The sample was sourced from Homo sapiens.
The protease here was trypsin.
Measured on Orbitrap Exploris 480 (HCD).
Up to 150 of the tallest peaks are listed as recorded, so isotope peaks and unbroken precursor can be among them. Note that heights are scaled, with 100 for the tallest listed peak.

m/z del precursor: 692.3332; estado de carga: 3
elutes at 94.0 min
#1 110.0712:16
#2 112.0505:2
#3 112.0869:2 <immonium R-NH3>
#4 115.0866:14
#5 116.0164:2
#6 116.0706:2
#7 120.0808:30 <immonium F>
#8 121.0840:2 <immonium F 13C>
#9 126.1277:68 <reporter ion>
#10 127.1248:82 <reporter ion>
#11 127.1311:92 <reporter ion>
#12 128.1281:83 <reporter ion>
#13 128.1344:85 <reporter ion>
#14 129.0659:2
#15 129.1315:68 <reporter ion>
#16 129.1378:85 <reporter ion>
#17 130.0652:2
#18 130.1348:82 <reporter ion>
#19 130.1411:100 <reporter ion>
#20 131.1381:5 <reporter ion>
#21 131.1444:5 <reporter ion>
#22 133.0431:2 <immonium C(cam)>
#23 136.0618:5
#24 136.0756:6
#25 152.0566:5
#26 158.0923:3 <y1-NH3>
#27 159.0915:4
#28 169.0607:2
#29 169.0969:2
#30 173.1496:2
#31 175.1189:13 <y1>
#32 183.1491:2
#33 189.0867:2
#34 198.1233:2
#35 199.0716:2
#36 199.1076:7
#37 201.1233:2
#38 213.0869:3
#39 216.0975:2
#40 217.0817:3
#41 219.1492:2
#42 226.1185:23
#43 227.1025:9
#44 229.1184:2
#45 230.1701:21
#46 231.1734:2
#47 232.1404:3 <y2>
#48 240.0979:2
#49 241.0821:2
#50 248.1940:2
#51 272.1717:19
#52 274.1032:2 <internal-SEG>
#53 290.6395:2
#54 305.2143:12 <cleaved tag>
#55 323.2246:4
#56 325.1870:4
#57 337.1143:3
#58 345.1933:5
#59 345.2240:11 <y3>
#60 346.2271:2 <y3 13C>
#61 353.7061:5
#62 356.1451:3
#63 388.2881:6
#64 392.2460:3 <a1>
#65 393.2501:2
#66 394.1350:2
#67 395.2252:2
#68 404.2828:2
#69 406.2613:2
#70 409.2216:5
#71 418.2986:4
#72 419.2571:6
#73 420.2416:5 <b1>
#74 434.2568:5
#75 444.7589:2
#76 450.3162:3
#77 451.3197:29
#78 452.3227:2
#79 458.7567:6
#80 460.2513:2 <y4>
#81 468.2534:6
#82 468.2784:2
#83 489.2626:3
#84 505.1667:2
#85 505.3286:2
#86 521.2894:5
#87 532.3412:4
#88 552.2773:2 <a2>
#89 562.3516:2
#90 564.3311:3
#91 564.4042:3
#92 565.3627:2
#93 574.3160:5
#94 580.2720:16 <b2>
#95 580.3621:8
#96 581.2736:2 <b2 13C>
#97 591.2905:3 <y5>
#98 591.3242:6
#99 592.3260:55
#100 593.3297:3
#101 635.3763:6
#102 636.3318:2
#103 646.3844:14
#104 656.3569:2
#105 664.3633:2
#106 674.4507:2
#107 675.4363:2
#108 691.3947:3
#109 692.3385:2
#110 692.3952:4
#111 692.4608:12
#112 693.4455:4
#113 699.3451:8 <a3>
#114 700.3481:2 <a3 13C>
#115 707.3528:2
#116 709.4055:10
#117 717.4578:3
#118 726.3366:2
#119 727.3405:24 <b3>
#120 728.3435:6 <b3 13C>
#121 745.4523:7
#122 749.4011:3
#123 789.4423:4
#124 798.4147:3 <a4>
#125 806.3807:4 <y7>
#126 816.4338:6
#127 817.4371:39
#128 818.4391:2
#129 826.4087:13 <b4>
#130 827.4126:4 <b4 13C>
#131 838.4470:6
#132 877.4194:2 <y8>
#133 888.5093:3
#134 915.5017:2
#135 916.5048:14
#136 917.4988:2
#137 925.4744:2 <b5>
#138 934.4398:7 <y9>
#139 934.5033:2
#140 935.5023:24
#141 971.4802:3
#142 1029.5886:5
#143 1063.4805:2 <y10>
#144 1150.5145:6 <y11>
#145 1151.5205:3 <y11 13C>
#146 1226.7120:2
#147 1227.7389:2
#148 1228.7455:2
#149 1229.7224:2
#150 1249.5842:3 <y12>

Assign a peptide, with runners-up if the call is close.
(tmtpro)-DC(cam)FVVSEGANTMDIGR
Confidence in the match: very high
Likely interfering peptide: (tmtpro)-ESAPQVLLPEEEK(tmtpro) (3+, m/z 693.06): y1 451.3197, b2 521.2894, y2 580.3621, b3 592.3260, y3 709.4055, b5 817.4371, y4 838.4470, b6 916.5048, y5 935.5023, b7 1029.5886